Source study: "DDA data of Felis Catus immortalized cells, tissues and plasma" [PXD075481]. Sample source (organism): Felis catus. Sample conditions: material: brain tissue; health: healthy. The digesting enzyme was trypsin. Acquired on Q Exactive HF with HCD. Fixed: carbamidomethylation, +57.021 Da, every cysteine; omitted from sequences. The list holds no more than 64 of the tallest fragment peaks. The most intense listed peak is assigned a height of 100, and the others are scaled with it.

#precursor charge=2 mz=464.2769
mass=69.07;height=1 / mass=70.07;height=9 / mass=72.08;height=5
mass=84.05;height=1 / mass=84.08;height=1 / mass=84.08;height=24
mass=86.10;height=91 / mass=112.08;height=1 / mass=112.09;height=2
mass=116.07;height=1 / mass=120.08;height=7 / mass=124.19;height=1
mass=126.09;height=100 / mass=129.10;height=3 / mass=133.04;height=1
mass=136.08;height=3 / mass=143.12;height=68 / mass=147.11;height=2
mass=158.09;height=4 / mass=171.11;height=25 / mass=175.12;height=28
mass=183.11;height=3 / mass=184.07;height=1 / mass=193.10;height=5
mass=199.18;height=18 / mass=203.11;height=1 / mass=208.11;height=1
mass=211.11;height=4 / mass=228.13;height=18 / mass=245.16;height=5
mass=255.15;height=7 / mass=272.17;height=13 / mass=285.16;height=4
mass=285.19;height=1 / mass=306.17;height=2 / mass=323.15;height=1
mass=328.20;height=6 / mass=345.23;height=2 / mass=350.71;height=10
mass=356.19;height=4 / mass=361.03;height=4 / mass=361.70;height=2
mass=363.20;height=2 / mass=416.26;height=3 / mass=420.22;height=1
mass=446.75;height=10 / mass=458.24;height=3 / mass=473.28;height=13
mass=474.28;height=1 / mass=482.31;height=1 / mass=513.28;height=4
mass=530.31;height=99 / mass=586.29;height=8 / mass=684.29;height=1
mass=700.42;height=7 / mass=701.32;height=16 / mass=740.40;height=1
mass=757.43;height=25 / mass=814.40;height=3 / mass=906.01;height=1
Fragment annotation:
175.12 → y1 +R
345.23 → y3 +LG
416.26 → y4 +A
473.28 → y5 +G
530.31 → y6 +G
171.11 → b2 +GL
158.09 → y1-17
328.20 → y3-17
513.28 → y6-17
143.12 → a2
86.10 → imm. L/I
112.09 → imm. R-17
Match: GLRAGGALGR (98%)
Modifications: none
Formula: C38H70N16O11
Mass error: -1.9 ppm
Intensity explained: 50%
Bond coverage: 6 of 9
Protein match: Sulfiredoxin (SRXN1, A0ABI7Z488)
Protein positions: 2-11
Protein's organism: Felis catus
Measured neutral mass: 926.539 Da